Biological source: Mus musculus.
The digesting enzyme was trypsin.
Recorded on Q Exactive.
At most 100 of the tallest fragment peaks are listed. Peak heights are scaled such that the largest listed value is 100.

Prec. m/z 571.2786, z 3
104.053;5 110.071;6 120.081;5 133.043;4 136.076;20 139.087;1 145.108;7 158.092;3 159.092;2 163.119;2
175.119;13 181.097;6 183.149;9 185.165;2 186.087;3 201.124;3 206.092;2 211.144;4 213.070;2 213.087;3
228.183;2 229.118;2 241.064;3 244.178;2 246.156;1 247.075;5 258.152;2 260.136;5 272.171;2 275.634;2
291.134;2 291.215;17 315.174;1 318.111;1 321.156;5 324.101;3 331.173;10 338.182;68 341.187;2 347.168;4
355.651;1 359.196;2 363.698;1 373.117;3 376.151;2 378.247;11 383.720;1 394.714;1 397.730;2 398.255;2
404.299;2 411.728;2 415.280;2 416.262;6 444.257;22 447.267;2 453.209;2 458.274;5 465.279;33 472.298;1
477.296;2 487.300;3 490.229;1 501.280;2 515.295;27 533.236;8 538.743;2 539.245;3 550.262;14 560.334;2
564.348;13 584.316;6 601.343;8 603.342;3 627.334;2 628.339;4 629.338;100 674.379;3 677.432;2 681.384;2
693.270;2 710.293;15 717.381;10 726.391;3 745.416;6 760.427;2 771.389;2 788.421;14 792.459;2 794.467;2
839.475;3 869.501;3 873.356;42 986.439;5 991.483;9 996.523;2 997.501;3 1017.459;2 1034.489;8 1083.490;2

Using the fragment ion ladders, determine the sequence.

Neutral precursor mass: 1710.814 Da, from m/z 571.2786 at charge 3+.

Reading the y ions from the C-terminus, with water plus a proton (19.018) as the start:
y1 175.119: +156.101 = R
y2 338.182: +163.063 = Y
y3 453.209: +115.027 = D
y4 550.262: +97.053 = P
y5 710.293: +160.031 = C(+57.02)
y6 873.356: +163.063 = Y
y7 986.439: +113.083 = L/I
y8 1083.490: +97.051 = P
Delta (MH+ - last y): 628.33 = a gap that this step does not resolve

b ions, from the N-terminus, starting at a proton (1.007):
b1 260.136: +259.129 = possibly D, after taking off the terminal +144.10
b2 331.173: +71.037 = A
b3 444.257: +113.084 = L/I
b4 515.295: +71.038 = A
b5 629.338: +114.043 = N
b6 726.391: +97.053 = P
b7 839.475: +113.084 = L/I

The steps fix [259.129]ALANPLYC[+57.0215]PDYR, where a mass stands for residues that they leave open. I and L are not distinguished.

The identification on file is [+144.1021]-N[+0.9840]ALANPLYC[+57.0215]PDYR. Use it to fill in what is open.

The gap of 259.129 is [+144.1021]-N[+0.9840], calculated 259.129.
Whole peptide: calculated 1710.816 Da, measured 1710.814.

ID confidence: 0.99
Interpreted peaks: 133.043 = immonium C(cam); 136.076 = immonium Y; 145.108 = whole tag; 158.092 = y1-NH3; 175.119 = y1; 183.149 = internal PL-CO; 186.087 = internal AN; 211.144 = internal PL; 213.087 = internal PD; 260.136 = b1; 275.634 = y4(2+); 321.156 = y2-NH3; 324.101 = internal YC[+57.0215]; 331.173 = b2; 338.182 = y2; 355.651 = y5(2+); 373.117 = internal C[+57.0215]PD; 376.151 = internal PDY; 416.262 = a3; 444.257 = b3; 453.209 = y3; 487.300 = a4; 515.295 = b4; 533.236 = y4-NH3; 550.262 = y4; 601.343 = a5; 629.338 = b5; 693.270 = y5-NH3; 710.293 = y5; 726.391 = b6; 839.475 = b7; 873.356 = y6; 986.439 = y7; 1083.490 = y8